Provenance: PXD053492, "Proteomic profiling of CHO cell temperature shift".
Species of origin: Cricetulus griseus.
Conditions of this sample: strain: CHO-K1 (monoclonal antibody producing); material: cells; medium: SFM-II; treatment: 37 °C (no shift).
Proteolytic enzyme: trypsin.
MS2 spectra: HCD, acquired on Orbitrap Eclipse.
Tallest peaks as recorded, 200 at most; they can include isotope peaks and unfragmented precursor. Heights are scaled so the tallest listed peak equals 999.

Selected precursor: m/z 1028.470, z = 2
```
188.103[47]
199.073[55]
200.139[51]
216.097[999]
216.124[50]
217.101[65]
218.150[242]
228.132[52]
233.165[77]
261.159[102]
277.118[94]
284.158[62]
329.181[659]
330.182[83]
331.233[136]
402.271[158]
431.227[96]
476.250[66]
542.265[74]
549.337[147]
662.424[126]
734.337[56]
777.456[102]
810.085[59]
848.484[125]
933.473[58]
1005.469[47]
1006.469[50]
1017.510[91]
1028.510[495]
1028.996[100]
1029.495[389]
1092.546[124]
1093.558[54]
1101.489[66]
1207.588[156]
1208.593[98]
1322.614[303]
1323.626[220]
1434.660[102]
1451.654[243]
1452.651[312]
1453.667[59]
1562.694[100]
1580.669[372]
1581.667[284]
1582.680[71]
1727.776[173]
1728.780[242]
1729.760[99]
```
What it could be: {"TNLFEEDDDEADLFAIAK": 0.99}
Mods: none
Intensity explained: 68%
Bonds covered: 14 of 17
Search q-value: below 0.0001
Organism: Cricetulus griseus
Peak labels:
b2	216.097
b3	329.181
y13 13C	1452.651
y12	1322.614
y13	1451.654
y15 13C	1728.780
y2	218.150
y12 13C	1323.626
y15	1727.776
y4	402.271
y11	1207.588
y5	549.337
y3	331.233
y6	662.424
y8	848.484
y10	1092.546
y7	777.456
internal-LF	261.159
y14-H2O	1562.694
y11 13C	1208.593
internal-FE	277.118
b3 13C	330.182
internal-LF-CO	233.165
b4	476.250
b2 13C	217.101
b6	734.337
b2-NH3	199.073
y10 13C	1093.558
internal-NL	228.132
y2-H2O	200.139
a2	188.103